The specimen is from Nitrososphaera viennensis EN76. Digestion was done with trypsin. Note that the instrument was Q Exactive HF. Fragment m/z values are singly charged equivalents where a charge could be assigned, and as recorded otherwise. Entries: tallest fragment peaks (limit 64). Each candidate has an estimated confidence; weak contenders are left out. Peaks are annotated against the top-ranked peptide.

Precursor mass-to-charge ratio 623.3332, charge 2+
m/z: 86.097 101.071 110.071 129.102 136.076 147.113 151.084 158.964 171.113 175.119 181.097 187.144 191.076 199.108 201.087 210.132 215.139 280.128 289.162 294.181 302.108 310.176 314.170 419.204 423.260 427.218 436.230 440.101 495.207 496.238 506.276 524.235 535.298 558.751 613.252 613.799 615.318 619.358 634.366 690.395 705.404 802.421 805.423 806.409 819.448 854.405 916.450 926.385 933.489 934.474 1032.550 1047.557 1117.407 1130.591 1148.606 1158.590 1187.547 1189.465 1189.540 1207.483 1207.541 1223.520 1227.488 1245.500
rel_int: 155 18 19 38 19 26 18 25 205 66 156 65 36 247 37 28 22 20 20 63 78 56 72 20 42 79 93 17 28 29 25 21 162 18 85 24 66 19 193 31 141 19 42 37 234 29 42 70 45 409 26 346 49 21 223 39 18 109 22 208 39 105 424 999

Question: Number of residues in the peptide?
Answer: Residue count: 11.

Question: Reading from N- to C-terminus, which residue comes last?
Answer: Arginine, i.e. R.

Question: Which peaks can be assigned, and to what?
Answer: 86.10 (L/I immonium) | 171.11 (a2) | 175.12 (y1) | 181.10 (b2-H2O) | 187.14 (TI-CO internal) | 199.11 (b2) | 215.14 (TI internal) | 289.16 (y2) | 294.18 (b3-H2O) | 419.20 (y3-NH3) | 427.22 (b4) | 436.23 (y3) | 524.24 (b5-NH3) | 535.30 (y4) | 634.37 (y5) | 705.40 (y6) | 802.42 (y7-NH3) | 819.45 (y7) | 934.47 (y8) | 1047.56 (y9) | 1130.59 (y10-H2O) | 1148.61 (y10)

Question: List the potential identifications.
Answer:
  PTIDNAVVFNR (secure, 99%)

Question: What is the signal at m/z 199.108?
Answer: The peak at m/z 199.108 comes from b2, that is, the first 2 residues (PT), charge 1+.

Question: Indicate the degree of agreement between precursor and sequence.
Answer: From the calculated m/z, 623.3329, an error of +0.4 ppm follows.

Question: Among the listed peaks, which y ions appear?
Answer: y1, y2, y3, y4, y5, y6, y7, y8, y9 and y10.

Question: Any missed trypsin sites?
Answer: There are none.